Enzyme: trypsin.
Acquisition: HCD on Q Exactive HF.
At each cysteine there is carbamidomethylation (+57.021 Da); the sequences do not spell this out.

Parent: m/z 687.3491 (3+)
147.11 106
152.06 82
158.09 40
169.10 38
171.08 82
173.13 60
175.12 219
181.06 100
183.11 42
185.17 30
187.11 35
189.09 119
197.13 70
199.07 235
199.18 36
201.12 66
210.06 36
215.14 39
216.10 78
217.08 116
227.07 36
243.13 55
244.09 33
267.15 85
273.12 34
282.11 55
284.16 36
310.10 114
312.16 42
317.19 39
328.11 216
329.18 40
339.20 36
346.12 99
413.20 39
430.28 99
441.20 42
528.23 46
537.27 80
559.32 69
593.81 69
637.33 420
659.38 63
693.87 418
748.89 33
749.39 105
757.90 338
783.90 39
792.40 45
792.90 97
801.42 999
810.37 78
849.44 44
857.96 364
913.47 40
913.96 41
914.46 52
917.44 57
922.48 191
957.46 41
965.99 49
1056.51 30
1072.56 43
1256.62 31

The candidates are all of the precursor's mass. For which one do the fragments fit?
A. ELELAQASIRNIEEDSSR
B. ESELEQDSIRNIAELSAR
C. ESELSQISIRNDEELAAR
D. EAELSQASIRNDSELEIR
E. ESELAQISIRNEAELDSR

Final answer: C, ESELSQISIRNDEELAAR.

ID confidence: high, 99%
Peaks accounted for: y1-NH3+ (158.09), int. LS-CO (173.13), y1+ (175.12), int. LS-H2O (183.11), a2+ (189.09), b2-H2O+ (199.07), int. LS (201.12), int. EL-CO (215.14), int. SQ (216.10), b2+ (217.08), int. EL (243.13), y3+ (317.19), b3-H2O+ (328.11), int. LSQ (329.18), b3+ (346.12), y4+ (430.28), b4-H2O+ (441.20), b5-H2O+ (528.23), y9++ (537.27), y5+ (559.32), y10++ (593.81), y11++ (637.33), y12++ (693.87), y13-H2O++ (748.89), y13-NH3++ (749.39), y13++ (757.90), y14-H2O++ (792.40), y14-NH3++ (792.90), y14++ (801.42), y15-NH3++ (849.44), y15++ (857.96), y16-H2O++ (913.47), y16-NH3++ (913.96), y16-NH3++ iso1 (914.46), y8+ (917.44), y16++ (922.48), y17++ (965.99), y9-NH3+ (1056.51), y11-NH3+ (1256.62)